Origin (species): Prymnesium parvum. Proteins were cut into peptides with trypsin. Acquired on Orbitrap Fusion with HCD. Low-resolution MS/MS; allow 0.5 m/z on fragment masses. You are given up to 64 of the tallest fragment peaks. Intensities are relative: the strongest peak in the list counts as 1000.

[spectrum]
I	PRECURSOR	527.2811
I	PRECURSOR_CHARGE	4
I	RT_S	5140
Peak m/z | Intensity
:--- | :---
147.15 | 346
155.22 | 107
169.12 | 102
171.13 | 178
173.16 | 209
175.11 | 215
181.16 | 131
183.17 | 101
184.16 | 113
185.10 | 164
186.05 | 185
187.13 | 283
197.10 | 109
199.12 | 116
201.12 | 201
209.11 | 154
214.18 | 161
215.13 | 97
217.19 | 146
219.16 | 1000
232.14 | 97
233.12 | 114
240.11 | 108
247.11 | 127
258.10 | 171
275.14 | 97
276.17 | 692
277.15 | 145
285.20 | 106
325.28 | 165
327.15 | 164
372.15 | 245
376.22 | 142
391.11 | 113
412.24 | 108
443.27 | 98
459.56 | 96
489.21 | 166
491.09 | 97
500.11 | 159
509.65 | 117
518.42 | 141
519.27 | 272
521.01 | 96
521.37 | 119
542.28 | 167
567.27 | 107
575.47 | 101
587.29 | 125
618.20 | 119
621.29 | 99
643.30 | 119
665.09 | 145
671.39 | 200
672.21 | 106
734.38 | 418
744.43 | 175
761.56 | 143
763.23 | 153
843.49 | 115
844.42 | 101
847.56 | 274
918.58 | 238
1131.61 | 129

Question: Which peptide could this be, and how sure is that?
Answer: FVYAHFPINVALTNKDTR
Chance of being right: 0.99

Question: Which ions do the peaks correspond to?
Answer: y1 (175.11) | a2 (219.16) | b2 (247.11) | y2 (276.17) | y3 (391.11) | y4 (519.27) | y12^2 (671.39) | y6 (734.38) | y7 (847.56) | y8 (918.58) | y10 (1131.61)

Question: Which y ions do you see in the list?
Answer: y1, y2, y3, y4, y6, y7, y8, y10 and y12.

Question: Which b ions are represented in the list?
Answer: b2.

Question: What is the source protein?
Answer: Large ribosomal subunit protein uL6 alpha-beta domain-containing protein (AB1Y20_003292, A0AB34JEE3), residues 92 to 109.

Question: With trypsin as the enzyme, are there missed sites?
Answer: The chain stayed uncut after K15, which makes 1.